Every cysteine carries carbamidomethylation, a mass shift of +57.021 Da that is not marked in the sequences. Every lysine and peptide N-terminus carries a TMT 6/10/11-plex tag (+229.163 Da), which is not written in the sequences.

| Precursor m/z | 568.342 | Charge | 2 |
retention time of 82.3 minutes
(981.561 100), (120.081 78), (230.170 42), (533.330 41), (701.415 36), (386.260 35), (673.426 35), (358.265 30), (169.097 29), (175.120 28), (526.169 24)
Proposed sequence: GVFPALFR - 98%
Elemental formula: C53[13C]4H87N12[15N]O11
Theoretical neutral mass: 1134.6753 Da
Share of listed intensity explained: 74%
Bonds covered: 4 of 7
Protein match: Pyruvate kinase (pklr, Q7SXK3)
Protein positions: 475-482
Measured neutral mass: 1134.669 Da
Residues whose order the peaks leave open: G1-V2, P4-A5, L6-F7
Interpreted peaks: 120.081 = imm. F; 169.097 = internal-PA; 175.120 = y1; 230.170 = cleaved tag; 358.265 = a2; 386.260 = b2; 533.330 = b3; 673.426 = a5; 701.415 = b5

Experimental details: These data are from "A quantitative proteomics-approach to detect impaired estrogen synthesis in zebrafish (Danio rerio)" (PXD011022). Species sampled: Danio rerio. Digestion enzyme: trypsin. Run on Q Exactive.